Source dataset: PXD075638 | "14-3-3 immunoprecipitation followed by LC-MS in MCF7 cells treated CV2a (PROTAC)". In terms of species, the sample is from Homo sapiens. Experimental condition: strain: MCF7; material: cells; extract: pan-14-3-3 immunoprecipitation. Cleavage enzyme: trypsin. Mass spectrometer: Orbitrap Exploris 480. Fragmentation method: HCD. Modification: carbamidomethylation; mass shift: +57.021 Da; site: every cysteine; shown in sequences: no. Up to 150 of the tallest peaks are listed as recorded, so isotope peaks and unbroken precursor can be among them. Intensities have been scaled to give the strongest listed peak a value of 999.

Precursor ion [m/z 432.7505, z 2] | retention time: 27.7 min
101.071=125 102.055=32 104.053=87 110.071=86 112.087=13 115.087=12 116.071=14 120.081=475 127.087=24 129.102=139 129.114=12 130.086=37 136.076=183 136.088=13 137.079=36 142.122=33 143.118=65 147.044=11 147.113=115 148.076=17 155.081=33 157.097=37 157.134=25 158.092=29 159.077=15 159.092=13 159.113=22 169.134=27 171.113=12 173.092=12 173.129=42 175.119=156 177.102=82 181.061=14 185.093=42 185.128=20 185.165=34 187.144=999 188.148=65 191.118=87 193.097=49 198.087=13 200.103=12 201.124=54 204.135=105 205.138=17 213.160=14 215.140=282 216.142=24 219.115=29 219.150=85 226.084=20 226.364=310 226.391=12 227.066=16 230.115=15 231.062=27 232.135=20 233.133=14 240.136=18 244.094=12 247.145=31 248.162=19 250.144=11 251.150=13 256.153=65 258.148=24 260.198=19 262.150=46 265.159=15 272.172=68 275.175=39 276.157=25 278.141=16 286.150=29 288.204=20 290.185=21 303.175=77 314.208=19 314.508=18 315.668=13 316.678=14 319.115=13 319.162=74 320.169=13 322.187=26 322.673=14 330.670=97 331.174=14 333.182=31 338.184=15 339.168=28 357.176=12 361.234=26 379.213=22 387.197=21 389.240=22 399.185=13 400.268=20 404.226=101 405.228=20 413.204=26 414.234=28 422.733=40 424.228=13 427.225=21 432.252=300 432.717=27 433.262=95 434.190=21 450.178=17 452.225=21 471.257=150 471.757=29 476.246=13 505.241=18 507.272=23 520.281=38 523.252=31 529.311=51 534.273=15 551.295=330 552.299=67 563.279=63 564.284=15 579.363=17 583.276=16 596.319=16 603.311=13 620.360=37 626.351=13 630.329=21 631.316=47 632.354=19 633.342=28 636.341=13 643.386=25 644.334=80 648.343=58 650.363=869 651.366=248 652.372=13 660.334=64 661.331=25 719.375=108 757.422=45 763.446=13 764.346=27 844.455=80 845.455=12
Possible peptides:
1) TIVFTQR [very high]
Mods: none
Molecular formula: C39H65N11O11
Precursor mass error: -0.1 ppm
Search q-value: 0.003
From protein: Kinesin-like protein KIF1C (KIF1C, O43896)
Protein positions: 222-228
Protein's organism: Homo sapiens
Neutral mass: 863.486 Da
Peptide ends: one end was not made by the enzyme
Order not fixed by the main ion series: none
Ion assignments: 175.119 -> y1 | 303.175 -> y2 | 404.226 -> y3 | 551.295 -> y4 | 650.363 -> y5 | 763.446 -> y6 | 215.140 -> b2 | 314.208 -> b3 | 158.092 -> y1-NH3 | 286.150 -> y2-NH3 | 387.197 -> y3-NH3 | 534.273 -> y4-NH3 | 632.354 -> y5-H2O | 633.342 -> y5-NH3 | 316.678 -> y5-H2O 2+ | 187.144 -> a2 | 185.165 -> internal-IV-CO | 213.160 -> internal-IV | 219.150 -> internal-VF-CO | 230.115 -> internal-TQ | 247.145 -> internal-VF | 101.071 -> Q immonium | 112.087 -> R-NH3 immonium | 120.081 -> F immonium | 129.114 -> R immonium | 188.148 -> a2 isotope | 216.142 -> b2 isotope | 405.228 -> y3 isotope | 552.299 -> y4 isotope | 651.366 -> y5 isotope | 652.372 -> y5 2nd isotope